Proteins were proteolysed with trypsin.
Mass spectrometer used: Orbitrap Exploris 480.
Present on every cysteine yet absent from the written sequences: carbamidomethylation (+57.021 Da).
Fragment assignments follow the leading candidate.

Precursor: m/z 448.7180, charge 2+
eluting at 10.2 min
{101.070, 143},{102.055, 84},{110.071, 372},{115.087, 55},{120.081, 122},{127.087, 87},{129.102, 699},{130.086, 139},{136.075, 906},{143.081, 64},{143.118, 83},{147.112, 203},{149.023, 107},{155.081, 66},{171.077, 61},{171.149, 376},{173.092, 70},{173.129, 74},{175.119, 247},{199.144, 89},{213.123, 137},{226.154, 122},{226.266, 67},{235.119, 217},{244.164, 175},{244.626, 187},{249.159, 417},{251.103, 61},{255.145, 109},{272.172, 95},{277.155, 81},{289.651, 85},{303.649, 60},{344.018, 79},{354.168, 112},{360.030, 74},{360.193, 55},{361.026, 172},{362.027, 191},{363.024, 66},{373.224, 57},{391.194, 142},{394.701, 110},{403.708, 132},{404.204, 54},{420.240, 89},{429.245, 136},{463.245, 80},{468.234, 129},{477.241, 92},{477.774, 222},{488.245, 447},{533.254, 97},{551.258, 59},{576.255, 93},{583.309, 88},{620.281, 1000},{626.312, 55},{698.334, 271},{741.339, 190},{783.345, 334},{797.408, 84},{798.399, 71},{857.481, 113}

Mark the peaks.
- 620.281: y5
- 136.075: immonium Y
- 249.159: a2
- 783.345: y6
- 175.119: y1
- 255.145: y2-NH3
- 533.254: y4
- 272.172: y2
- 277.155: b2
- 373.224: y3

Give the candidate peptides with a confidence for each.
LYSCTPR, 0.99

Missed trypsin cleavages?
None present.

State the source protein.
Platelet-derived growth factor C (PDGFC, Q9NRA1), residues 247 to 253.

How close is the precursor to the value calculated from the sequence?
The calculated m/z equals 448.7184; accordingly, the error equals -0.8 ppm.

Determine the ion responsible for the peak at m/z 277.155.
m/z 277.155 is due to b2, that is, the first 2 residues (LY), charge 1+.